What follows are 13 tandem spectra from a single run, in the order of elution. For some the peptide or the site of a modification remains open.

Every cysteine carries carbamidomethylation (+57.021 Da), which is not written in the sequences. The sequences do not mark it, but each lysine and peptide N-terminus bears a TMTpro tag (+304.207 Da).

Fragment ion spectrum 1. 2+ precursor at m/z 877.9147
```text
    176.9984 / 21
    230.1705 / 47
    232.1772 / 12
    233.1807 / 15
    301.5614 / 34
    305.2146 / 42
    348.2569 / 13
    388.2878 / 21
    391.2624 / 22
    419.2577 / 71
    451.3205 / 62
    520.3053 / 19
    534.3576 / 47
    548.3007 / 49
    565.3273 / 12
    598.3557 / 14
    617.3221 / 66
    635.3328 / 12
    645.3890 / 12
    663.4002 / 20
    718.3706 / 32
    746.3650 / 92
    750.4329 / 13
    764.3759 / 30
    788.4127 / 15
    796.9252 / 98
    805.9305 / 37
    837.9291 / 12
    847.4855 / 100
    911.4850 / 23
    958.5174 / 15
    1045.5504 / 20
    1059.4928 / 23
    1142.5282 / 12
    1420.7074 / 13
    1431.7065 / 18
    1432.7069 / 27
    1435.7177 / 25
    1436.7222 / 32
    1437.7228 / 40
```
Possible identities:
- NESEPS(+79.97)EM(+15.99)K - 75%
- NES(+79.97)EPSEM(+15.99)K - 20%
Localization is not certain.
Assigned peaks for the leading candidate:
305.2146	cleaved tag
391.2624	a1
419.2577	b1
451.3205	y1
520.3053	a2
534.3576	y2-CH4SO
548.3007	b2
598.3557	y2
617.3221	b3-H2O
635.3328	b3
663.4002	y3-CH4SO
746.3650	b4-H2O
764.3759	b4
1059.4928	b7-H3PO4

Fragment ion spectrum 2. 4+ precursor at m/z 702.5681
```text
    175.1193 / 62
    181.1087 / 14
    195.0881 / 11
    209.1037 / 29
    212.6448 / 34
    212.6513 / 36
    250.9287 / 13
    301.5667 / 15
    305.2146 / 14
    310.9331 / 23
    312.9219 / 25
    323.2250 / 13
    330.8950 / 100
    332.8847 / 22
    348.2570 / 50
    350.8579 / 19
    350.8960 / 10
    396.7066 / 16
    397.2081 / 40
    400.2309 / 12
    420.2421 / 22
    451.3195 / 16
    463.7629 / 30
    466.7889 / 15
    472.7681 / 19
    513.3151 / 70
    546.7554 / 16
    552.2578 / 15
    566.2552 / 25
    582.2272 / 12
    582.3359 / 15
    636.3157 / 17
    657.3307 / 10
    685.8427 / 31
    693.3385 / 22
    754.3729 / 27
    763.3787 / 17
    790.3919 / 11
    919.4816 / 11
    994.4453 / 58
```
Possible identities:
- DSEGWDHAHGGGTGDTSRS(+79.97)PAGLR - 90%
Assigned peaks:
175.1193	y1
305.2146	cleaved tag
420.2421	b1
463.7629	y9-H3PO4²⁺
513.3151	y5
566.2552	b7²⁺
582.3359	y6-H3PO4
636.3157	b3
657.3307	y14-H3PO4²⁺
685.8427	y15-H3PO4²⁺
693.3385	b4
754.3729	y16-H3PO4²⁺
994.4453	b6

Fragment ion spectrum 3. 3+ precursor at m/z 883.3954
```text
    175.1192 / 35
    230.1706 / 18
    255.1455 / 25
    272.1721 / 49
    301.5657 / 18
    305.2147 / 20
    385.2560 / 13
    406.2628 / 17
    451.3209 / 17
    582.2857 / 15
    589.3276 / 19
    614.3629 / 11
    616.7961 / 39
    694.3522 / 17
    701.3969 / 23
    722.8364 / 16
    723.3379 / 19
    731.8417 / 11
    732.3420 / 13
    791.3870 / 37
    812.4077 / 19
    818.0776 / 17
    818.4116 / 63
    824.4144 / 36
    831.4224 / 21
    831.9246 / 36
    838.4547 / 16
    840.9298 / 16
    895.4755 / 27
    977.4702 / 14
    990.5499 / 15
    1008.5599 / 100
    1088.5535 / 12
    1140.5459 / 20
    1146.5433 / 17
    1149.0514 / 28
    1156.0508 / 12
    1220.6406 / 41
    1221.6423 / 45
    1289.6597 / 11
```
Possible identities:
- TNS(+79.97)SDSERS(+79.97)PDLGHSTQIPR - 65%
- TNSS(+79.97)DSERS(+79.97)PDLGHSTQIPR - 30%
Localization is not certain.
Assigned peaks for the leading candidate:
175.1192	y1
255.1455	y2-NH3
272.1721	y2
305.2147	cleaved tag
385.2560	y3
406.2628	b1
582.2857	b8-H3PO4²⁺
589.3276	b3-H3PO4
614.3629	y5
701.3969	y6
791.3870	b5-H3PO4
831.4224	y15-H3PO4²⁺
831.9246	y15-H3PO4²⁺ 13C
838.4547	y7
895.4755	y8
990.5499	y9-H2O
1008.5599	y9
1220.6406	y11
1221.6423	y11 13C
1289.6597	y12-H3PO4

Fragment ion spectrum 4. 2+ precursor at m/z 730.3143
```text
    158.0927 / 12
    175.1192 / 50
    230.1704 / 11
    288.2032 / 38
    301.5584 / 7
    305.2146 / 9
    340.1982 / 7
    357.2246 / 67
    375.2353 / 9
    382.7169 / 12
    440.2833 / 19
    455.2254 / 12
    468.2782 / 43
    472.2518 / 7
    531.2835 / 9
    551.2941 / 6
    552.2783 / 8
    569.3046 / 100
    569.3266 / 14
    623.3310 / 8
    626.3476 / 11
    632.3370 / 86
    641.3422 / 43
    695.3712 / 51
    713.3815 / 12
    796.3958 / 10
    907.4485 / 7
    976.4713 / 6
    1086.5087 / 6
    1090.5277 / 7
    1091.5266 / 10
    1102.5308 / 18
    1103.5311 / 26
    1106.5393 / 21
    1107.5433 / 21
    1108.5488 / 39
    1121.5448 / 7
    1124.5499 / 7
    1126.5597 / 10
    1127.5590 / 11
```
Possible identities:
- YTGS(+79.97)PDS(+79.97)LR - 99%
Assigned peaks:
158.0927	y1-NH3
175.1192	y1
288.2032	y2
305.2146	cleaved tag
357.2246	y3-H3PO4
440.2833	a1
468.2782	b1
472.2518	y4-H3PO4
569.3046	y5-H3PO4
569.3266	b2
626.3476	b3
695.3712	b4-H3PO4
907.4485	b6-H3PO4

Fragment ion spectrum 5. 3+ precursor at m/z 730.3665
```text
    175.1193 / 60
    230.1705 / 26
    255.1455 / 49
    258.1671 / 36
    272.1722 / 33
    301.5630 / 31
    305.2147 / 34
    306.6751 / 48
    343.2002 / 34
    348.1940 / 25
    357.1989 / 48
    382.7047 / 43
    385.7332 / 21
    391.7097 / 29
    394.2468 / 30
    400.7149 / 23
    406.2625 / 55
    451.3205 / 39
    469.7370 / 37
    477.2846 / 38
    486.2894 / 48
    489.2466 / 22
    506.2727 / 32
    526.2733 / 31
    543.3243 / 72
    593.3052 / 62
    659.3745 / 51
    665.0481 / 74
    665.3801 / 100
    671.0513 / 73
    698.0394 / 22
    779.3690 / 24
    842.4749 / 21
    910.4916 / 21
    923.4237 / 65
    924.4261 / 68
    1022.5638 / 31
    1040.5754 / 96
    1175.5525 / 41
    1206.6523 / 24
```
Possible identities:
- RTRS(+79.97)PS(+79.97)PTLGESLAPR - 85%
- RT(+79.97)RSPS(+79.97)PTLGESLAPR - 5%
Localization is not certain.
Assigned peaks for the leading candidate:
175.1193	y1
255.1455	y2-NH3
272.1722	y2
305.2147	cleaved tag
394.2468	b4-H3PO4²⁺
526.2733	b6-H3PO4²⁺
543.3243	y5
842.4749	y8
1022.5638	y10-H2O
1040.5754	y10
1206.6523	y12-H3PO4

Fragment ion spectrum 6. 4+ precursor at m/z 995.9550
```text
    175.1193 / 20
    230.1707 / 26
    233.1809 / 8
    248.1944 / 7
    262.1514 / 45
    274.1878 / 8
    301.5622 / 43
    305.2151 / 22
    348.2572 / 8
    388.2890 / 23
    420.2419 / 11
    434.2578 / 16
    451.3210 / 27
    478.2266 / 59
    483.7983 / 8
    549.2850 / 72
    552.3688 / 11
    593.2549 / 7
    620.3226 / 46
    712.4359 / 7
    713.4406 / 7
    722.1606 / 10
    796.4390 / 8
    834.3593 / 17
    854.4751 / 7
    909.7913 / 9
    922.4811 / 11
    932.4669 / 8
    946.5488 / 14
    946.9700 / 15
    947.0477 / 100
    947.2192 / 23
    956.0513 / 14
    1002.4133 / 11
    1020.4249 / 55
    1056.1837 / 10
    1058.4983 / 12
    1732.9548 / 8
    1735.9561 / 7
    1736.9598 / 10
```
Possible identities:
- EDAPPEDKES(+79.97)ESEAKLDGETAS(+79.97)DSESR - 30%
- EDAPPEDKESES(+79.97)EAKLDGETAS(+79.97)DSESR - 30%
- EDAPPEDKES(+79.97)ESEAKLDGET(+79.97)ASDSESR - 15%
- EDAPPEDKESES(+79.97)EAKLDGET(+79.97)ASDSESR - 15%
Localization is not certain.
Assigned peaks for the leading candidate:
175.1193	y1
262.1514	y2
305.2151	cleaved tag
434.2578	b1
478.2266	y4
549.2850	b2
593.2549	y5
620.3226	b3
834.3593	y8-H3PO4
1020.4249	y10-H3PO4
1058.4983	b7

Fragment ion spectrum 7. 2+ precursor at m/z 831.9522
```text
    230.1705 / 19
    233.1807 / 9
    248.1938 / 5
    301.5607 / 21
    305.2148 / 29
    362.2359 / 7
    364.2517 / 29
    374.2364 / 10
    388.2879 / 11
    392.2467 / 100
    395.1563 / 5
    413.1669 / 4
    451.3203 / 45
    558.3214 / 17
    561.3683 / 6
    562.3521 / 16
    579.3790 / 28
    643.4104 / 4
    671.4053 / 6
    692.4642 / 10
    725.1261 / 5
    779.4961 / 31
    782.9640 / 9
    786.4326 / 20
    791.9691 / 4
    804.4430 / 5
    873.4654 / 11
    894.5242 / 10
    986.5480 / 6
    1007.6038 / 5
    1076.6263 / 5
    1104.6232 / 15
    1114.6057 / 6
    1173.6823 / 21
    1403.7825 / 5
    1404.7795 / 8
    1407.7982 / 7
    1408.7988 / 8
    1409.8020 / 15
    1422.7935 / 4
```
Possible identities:
- SPS(+79.97)IDSIQK - 98%
Assigned peaks:
305.2148	cleaved tag
364.2517	a1
392.2467	b1
451.3203	y1
558.3214	b3-H3PO4
561.3683	y2-H2O
562.3521	y2-NH3
579.3790	y2
671.4053	b4-H3PO4
692.4642	y3
779.4961	y4
782.9640	prec-H3PO4²⁺
786.4326	b5-H3PO4
873.4654	b6-H3PO4
894.5242	y5
986.5480	b7-H3PO4
1007.6038	y6
1076.6263	y7-H3PO4
1114.6057	b8-H3PO4
1173.6823	y8-H3PO4

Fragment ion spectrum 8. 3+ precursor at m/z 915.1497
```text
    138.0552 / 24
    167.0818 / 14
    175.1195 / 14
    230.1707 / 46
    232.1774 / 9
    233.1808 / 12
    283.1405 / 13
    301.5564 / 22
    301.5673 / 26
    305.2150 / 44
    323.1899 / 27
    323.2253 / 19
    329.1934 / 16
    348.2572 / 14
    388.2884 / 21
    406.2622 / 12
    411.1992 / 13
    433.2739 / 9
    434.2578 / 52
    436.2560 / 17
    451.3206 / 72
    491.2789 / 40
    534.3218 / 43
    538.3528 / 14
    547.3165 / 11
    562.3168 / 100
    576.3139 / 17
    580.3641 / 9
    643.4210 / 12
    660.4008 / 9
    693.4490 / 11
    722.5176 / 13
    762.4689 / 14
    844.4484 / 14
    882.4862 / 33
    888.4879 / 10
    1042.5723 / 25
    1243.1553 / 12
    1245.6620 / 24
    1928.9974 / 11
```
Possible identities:
- EGAPGQQSTVLPREES(+79.97)LEK - 85%
Assigned peaks:
283.1405	int(PGQ)
305.2150	cleaved tag
406.2622	a1
411.1992	int(PGQQ)
434.2578	b1
451.3206	y1
491.2789	b2
534.3218	a3
562.3168	b3
580.3641	y2
693.4490	y3
762.4689	y4-H3PO4
844.4484	b6
882.4862	prec-H3PO4³⁺
1042.5723	y16-H3PO4²⁺

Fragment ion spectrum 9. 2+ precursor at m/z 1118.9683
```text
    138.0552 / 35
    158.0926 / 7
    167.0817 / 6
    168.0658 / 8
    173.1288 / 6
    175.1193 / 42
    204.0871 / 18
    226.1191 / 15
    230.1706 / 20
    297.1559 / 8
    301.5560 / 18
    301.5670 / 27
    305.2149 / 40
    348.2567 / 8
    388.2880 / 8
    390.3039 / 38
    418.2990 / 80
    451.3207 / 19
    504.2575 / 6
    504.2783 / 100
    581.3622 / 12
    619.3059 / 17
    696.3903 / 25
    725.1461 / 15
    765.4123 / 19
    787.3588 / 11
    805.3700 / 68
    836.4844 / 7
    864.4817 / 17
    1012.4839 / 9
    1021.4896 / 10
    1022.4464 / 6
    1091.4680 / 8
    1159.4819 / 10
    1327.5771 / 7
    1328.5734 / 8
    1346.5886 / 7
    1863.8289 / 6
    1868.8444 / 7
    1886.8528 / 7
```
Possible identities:
- LYDS(+79.97)VSS(+79.97)TDGEDSLER - 45%
- LYDS(+79.97)VS(+79.97)STDGEDSLER - 30%
- LYDS(+79.97)VSST(+79.97)DGEDSLER - 20%
Localization is not certain.
Assigned peaks for the leading candidate:
158.0926	y1-NH3
175.1193	y1
305.2149	cleaved tag
390.3039	a1
418.2990	b1
504.2783	y4
581.3622	b2
619.3059	y5
696.3903	b3
765.4123	b4-H3PO4
787.3588	y7-H2O
805.3700	y7
864.4817	b5-H3PO4

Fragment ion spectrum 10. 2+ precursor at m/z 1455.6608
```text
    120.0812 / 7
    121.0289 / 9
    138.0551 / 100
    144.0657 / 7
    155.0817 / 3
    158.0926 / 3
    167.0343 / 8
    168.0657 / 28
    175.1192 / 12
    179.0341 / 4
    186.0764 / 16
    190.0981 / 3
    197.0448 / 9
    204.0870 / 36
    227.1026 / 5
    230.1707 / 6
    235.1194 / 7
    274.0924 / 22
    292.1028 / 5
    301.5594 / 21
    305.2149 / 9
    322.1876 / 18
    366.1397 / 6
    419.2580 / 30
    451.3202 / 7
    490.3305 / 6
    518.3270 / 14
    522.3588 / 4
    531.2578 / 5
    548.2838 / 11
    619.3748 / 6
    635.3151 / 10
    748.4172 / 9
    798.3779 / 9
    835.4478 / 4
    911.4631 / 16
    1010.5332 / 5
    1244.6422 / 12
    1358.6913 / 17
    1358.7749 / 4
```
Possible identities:
- NVTESS(+79.97)SFSGGDNPHVLYSPEFR - 35%
- NVTESSS(+79.97)FSGGDNPHVLYSPEFR - 30%
- NVTESSSFS(+79.97)GGDNPHVLYSPEFR - 20%
Localization is not certain.
Assigned peaks for the leading candidate:
120.0812	Imm-F
158.0926	y1-NH3
175.1192	y1
305.2149	cleaved tag
322.1876	y2
419.2580	b1
490.3305	a2
518.3270	b2
531.2578	y4-NH3
548.2838	y4
619.3748	b3
635.3151	y5
748.4172	b4
798.3779	y6
835.4478	b5
911.4631	y7
1010.5332	y8
1244.6422	y10
1358.6913	y11

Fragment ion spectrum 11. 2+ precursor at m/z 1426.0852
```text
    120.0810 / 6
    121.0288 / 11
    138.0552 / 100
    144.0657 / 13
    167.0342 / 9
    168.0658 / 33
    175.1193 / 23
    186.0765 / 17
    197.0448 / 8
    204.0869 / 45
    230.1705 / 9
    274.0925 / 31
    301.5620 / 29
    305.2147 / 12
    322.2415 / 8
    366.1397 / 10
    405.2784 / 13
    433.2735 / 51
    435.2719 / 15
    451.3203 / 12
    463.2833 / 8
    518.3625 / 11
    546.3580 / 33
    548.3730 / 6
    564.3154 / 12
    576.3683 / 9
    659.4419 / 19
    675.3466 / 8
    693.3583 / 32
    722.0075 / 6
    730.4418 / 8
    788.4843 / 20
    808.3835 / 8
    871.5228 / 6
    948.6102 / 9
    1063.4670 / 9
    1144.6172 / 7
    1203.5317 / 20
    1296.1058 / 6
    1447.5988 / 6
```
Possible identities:
- QIIEM(+15.99)S(+79.97)ADEDASGS(+79.97)EDEEFIR - 60%
- QIIEM(+15.99)SADEDAS(+79.97)GS(+79.97)EDEEFIR - 30%
- QIIEM(+15.99)S(+79.97)ADEDAS(+79.97)GSEDEEFIR - 10%
Localization is not certain.
Assigned peaks for the leading candidate:
120.0810	Imm-F
175.1193	y1
305.2147	cleaved tag
405.2784	a1
433.2735	b1
435.2719	y3
518.3625	a2
546.3580	b2
564.3154	y4
659.4419	b3
675.3466	y5-H2O
693.3583	y5
788.4843	b4
808.3835	y6
871.5228	b5-CH4SO
1063.4670	y9-H3PO4

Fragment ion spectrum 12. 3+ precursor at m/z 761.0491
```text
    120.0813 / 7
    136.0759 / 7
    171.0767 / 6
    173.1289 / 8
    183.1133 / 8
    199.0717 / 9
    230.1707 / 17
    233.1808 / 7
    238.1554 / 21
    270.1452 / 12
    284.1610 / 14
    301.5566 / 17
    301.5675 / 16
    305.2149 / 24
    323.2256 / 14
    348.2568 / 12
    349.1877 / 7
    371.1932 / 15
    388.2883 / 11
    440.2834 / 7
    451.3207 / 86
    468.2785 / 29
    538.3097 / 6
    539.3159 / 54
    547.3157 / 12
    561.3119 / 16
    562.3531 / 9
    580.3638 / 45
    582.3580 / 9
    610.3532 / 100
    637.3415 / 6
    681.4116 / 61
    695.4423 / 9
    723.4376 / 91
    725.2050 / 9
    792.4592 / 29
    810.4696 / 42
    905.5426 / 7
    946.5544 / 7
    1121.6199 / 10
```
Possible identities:
- YAALSLS(+79.97)ETS(+79.97)LTEK - 60%
- YAALSLS(+79.97)ET(+79.97)SLTEK - 30%
Localization is not certain.
Assigned peaks for the leading candidate:
136.0759	Imm-Y
305.2149	cleaved tag
440.2834	a1
451.3207	y1
468.2785	b1
539.3159	b2
562.3531	y2-H2O
580.3638	y2
582.3580	a3
610.3532	b3
681.4116	y3
695.4423	a4
723.4376	b4
792.4592	b5-H2O
810.4696	b5
905.5426	b6-H2O
1121.6199	b8-H3PO4

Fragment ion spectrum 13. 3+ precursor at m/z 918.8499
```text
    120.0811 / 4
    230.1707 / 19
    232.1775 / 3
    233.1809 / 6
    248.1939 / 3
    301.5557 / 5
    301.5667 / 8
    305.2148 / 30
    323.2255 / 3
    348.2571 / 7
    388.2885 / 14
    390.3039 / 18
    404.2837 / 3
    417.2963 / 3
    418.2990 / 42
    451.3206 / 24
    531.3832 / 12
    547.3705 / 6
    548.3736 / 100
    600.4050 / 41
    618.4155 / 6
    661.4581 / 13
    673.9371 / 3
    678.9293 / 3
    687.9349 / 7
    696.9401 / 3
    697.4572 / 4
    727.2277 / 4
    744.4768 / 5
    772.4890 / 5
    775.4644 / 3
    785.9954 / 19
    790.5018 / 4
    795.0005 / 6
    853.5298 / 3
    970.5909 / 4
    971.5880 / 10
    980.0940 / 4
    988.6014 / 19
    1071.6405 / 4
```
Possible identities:
- LLS(+79.97)PGTSKIT(+79.97)PTELPK - 50%
- LLSPGTS(+79.97)KIT(+79.97)PTELPK - 25%
- LLSPGT(+79.97)SKIT(+79.97)PTELPK - 15%
Localization is not certain.
Assigned peaks for the leading candidate:
305.2148	cleaved tag
390.3039	a1
418.2990	b1
451.3206	y1
531.3832	b2
548.3736	y2
600.4050	b3-H3PO4
661.4581	y3
687.9349	b8-H3PO4²⁺
697.4572	b4-H3PO4
744.4768	b9-H3PO4²⁺
772.4890	y4-H2O
775.4644	int(PGTSK)
790.5018	y4
970.5909	y6-H2O
980.0940	y13-H3PO4²⁺
988.6014	y6
1071.6405	y7-H3PO4

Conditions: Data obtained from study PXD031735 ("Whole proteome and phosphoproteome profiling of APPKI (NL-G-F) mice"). Species sampled: Mus musculus. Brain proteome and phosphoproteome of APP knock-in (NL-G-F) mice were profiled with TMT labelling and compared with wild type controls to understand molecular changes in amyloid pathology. Recorded for this sample: material: brain. Digestion was done with trypsin. Peptides were fragmented with HCD and the spectra were recorded on Q Exactive HF.